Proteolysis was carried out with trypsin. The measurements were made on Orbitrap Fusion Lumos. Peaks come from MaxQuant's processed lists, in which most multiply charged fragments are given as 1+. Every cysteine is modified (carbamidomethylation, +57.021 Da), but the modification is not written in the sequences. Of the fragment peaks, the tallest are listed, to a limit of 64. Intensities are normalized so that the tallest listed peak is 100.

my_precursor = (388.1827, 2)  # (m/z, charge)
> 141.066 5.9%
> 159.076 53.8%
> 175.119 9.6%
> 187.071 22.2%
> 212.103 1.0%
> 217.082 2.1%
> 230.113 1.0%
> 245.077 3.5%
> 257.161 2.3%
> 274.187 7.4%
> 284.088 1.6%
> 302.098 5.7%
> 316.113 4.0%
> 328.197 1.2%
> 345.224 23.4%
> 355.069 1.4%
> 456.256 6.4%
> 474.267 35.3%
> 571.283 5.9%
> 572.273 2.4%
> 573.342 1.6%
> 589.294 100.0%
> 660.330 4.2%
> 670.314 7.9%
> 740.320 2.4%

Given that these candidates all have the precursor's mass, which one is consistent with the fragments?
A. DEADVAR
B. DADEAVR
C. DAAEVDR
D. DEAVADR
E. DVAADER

Candidate B: DADEAVR.

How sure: very high
Fragment annotation: 589.294 -> y5, 159.076 -> a2, 474.267 -> y4, 345.224 -> y3, 187.071 -> b2, 175.119 -> y1, 274.187 -> y2, 456.256 -> y4-H2O, 571.283 -> y5-H2O, 302.098 -> b3, 660.330 -> y6, 316.113 -> internal-ADE, 245.077 -> internal-DE, 572.273 -> y5-NH3, 257.161 -> y2-NH3, 217.082 -> internal-DE-CO, 284.088 -> b3-H2O, 328.197 -> y3-NH3